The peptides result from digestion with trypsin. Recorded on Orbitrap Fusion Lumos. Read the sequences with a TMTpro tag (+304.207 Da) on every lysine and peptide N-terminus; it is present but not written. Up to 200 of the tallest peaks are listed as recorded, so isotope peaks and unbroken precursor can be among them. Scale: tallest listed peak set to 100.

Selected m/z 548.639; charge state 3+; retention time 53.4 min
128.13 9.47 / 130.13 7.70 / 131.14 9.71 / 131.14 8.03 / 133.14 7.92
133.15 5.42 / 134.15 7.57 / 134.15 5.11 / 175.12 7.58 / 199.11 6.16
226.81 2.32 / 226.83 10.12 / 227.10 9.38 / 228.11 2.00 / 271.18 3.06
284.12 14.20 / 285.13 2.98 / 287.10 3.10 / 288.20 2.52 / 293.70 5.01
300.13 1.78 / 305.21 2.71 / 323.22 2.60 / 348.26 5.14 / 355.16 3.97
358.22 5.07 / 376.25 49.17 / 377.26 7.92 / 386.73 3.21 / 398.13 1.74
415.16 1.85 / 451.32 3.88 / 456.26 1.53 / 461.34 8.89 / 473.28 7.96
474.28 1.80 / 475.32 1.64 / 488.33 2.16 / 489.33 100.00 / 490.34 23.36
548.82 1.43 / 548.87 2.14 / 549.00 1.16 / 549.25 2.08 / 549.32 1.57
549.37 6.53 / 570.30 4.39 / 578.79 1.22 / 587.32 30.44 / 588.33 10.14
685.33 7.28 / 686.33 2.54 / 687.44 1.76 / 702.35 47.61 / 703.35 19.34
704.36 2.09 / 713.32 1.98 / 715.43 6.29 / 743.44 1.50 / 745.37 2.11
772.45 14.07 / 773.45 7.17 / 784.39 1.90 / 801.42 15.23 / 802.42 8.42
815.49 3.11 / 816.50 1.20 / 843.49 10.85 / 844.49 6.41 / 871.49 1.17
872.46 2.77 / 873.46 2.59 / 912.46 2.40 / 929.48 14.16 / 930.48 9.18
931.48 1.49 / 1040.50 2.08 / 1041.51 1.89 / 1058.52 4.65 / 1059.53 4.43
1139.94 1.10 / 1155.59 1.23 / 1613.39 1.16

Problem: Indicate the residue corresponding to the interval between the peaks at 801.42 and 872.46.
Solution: The gap is 71.04, which matches alanine (A), residue mass 71.04.

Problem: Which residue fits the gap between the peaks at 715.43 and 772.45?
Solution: The distance between the peaks is 57.02, which fits the residue mass of glycine (G), 57.02.

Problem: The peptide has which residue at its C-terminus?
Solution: R (arginine).

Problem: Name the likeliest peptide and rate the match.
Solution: AIPEGAVDNGQLR, probability 99%

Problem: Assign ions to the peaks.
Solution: y1 175.12, y2 288.20, y4 473.28, y5 587.32, y6 702.35, y7 801.42, y8 872.46, y9 929.48, y10 1058.52, b1 376.25, b2 489.33, b4 715.43, b5 772.45, b6 843.49, y2-NH3 271.18, y4-NH3 456.26, y5-NH3 570.30, y6-NH3 685.33, y7-NH3 784.39, y9-NH3 912.46, y10-H2O 1040.50, a1 348.26, a2 461.34, a4 687.44, a6 815.49, internal PE-CO 199.11, internal PE 227.10, internal PEG 284.12, internal DNG 287.10, internal NGQ 300.13, internal PEGA 355.16, internal DNGQ 415.16, tag ion 305.21, tag reporter 128.13, tag reporter 130.13, tag reporter 131.14, tag reporter 131.14, tag reporter 133.14, tag reporter 133.15, tag reporter 134.15, tag reporter 134.15, internal PE M+1 228.11, internal PEG M+1 285.13, b1 M+1 377.26, y4 M+1 474.28, b2 M+1 490.34, y5 M+1 588.33, y6-NH3 M+1 686.33, y6 M+1 703.35, y6 M+2 704.36, b5 M+1 773.45, y7 M+1 802.42, a6 M+1 816.50, b6 M+1 844.49, y8 M+1 873.46, y9 M+1 930.48, y9 M+2 931.48, y10-H2O M+1 1041.51, y10 M+1 1059.53

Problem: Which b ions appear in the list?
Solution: b1, b2, b4, b5 and b6.